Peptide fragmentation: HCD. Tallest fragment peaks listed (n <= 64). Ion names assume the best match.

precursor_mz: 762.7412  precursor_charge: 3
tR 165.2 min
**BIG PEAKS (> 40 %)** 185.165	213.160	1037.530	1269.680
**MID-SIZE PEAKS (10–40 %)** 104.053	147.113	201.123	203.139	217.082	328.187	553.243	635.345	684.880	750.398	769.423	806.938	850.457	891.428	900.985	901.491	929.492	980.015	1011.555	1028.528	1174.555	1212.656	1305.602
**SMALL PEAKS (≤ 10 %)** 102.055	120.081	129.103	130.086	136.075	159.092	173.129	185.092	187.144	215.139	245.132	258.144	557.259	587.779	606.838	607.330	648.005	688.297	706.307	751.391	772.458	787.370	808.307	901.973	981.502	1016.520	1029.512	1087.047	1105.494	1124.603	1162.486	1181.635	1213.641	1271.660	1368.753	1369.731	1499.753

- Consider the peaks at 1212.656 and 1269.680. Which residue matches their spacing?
  Observed difference: 57.024. Matching residue: glycine (G). Residue mass: 57.021.

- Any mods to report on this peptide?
  None.

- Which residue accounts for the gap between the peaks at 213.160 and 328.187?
  The interval measures 115.027 and matches aspartate (D), residue mass 115.027.

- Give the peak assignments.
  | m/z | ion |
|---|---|
| 147.113 | y1 +K |
| 1212.656 | y10 |
| 606.838 | y10++ |
| 1269.680 | y11 +G |
| 635.345 | y11++ |
| 1368.753 | y12 +V |
| 684.880 | y12++ |
| 750.398 | y13++ +M |
| 806.938 | y14++ +L |
| 850.457 | y15++ +S |
| 900.985 | y16++ +T |
| 929.492 | y17++ +G |
| 980.015 | y18++ +T |
| 1037.530 | y19++ +D |
| 213.160 | b2 +IV |
| 328.187 | b3 +D |
| 129.103 | y1-H2O |
| 130.086 | y1-NH3 |
| 258.144 | y2-NH3 |
| 1028.528 | y19-H2O++ |
| 185.165 | a2 |
| 173.129 | int. SL-CO |
| 201.123 | int. SL |
| 217.082 | int. DT |
| 245.132 | int. LM |
| 102.055 | immonium E |
| 104.053 | immonium M |
| 901.491 | y16++ 13C |

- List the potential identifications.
  IVDTGTSLMVGPVDEVRELQK
How sure: 99%
Alternatives: nothing close

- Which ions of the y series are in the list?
  y1, y10, y11, y12, y13, y14, y15, y16, y17, y18 and y19.